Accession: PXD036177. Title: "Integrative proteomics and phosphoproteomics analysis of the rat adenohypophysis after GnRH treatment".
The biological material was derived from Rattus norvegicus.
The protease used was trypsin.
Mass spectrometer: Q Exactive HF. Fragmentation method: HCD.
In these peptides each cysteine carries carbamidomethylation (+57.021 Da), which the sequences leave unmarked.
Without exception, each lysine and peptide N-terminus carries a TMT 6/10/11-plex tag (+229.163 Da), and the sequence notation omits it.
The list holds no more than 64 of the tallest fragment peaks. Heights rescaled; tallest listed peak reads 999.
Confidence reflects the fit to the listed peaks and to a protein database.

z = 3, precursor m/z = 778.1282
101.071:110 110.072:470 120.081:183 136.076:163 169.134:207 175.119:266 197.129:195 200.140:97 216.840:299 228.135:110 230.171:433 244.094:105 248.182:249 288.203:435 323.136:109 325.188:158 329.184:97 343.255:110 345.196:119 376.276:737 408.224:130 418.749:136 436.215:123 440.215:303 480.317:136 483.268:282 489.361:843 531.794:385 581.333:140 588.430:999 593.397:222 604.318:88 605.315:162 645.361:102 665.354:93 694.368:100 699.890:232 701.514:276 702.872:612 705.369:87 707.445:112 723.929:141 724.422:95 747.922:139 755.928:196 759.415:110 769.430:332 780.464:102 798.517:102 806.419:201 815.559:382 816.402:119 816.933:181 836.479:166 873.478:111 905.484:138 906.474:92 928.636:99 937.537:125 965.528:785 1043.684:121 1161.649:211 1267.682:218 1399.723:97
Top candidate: LHLNEEPVQDLNIVLK, confident
Calculated mass: 2331.3568 Da | Explained intensity: 63% | Bond coverage: 15 of 15 | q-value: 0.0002 | From protein: RNA pseudouridine synthase domain containing 2 (Rpusd2, D4ACD4) | Protein positions: 215-230 | Species: Rattus norvegicus | Observed mass: 2331.363 Da | Order not shown by the fragments: none
Peak annotations: 376.276 [y1] | 489.361 [y2] | 588.430 [y3] | 701.514 [y4] | 815.559 [y5] | 928.636 [y6] | 343.255 [b1] | 480.317 [b2] | 593.397 [b3] | 707.445 [b4] | 836.479 [b5] | 418.749 [b5^2] | 965.528 [b6] | 483.268 [b6^2] | 531.794 [b7^2] | 1161.649 [b8] | 581.333 [b8^2] | 645.361 [b9^2] | 702.872 [b10^2] | 759.415 [b11^2] | 937.537 [a6] | 169.134 [int PV-CO] | 197.129 [int PV] | 200.140 [int LN-CO] | 228.135 [int LN] | 244.094 [int NE] | 325.188 [int PVQ] | 440.215 [int PVQD] | 101.071 [Q immonium] | 110.072 [H immonium] | 230.171 [whole tag]